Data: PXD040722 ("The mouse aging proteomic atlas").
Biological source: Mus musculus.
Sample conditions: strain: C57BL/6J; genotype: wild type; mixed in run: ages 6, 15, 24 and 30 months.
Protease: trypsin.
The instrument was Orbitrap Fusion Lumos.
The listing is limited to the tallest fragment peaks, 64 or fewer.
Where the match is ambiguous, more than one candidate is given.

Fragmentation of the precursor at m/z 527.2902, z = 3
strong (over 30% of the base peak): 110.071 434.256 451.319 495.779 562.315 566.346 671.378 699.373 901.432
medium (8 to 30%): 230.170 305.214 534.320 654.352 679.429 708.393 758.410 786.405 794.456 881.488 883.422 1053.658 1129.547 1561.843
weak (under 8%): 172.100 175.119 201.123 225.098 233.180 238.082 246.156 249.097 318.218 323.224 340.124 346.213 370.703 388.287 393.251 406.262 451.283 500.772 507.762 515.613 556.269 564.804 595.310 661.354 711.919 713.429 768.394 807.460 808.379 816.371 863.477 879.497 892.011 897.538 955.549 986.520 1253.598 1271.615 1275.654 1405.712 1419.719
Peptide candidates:
1. (+304.21)-EQHSDLDK(+304.21) [99%]
Chemical formula: C55[13C]14H112N14[15N]4O23
Theoretical neutral mass: 1578.8499 Da
Precursor error: -0.7 ppm
Cleavages seen: 7 of 7
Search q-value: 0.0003
Species: Mus musculus
Neutral mass: 1578.849 Da
Peak assignments:
110.071,H immonium
225.098,internal HS
305.214,cleaved tag
340.124,internal HSD
406.262,a1+
434.256,b1+
451.319,y1+
500.772,y6-H2O++
507.762,b6++
534.320,a2+
556.269,b7-H2O++
562.315,b2+
564.804,y7-H2O++
566.346,y2+
671.378,a3+
679.429,y3+
699.373,b3+
758.410,a4+
768.394,b4-H2O+
786.405,b4+
794.456,y4+
863.477,y5-H2O+
881.488,y5+
883.422,b5-H2O+
901.432,b5+
1129.547,b7+